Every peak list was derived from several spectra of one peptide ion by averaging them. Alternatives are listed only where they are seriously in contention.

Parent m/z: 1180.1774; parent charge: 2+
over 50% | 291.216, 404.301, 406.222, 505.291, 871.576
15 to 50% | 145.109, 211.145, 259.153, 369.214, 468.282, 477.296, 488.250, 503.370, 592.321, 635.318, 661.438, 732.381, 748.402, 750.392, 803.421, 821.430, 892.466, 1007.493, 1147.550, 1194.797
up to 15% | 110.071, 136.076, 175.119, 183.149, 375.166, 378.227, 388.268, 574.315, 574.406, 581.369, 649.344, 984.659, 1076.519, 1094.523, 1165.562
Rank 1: (itraq4)-NFVSGTAADSAPIIPISAVLK(itraq4) (99%)
Modifications: an iTRAQ 4-plex tag on the N-terminus and an iTRAQ 4-plex tag on K21
Theoretical neutral mass: 2358.3402 Da
Intensity explained: 87%
Residues the ladder does not order: P12-I13, P15-I16
Ions assigned: 291.216 y1, 404.301 y2, 503.370 y3, 574.406 y4, 661.438 y5, 871.576 y7, 984.659 y8, 1194.797 y10, 259.153 b1, 406.222 b2, 505.291 b3, 592.321 b4, 649.344 b5, 750.392 b6, 821.430 b7, 892.466 b8, 1007.493 b9, 1094.523 b10, 1165.562 b11, 574.315 b4-H2O, 732.381 b6-H2O, 803.421 b7-H2O, 1076.519 b10-H2O, 1147.550 b11-H2O, 378.227 a2, 477.296 a3, 183.149 int PI-CO, 211.145 int PI, 369.214 int SAPI, 468.282 int PISAV, 581.369 int PISAVL, 145.109 cleaved tag

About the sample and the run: The sample comes from Plasmodium falciparum. Fragmentation: HCD.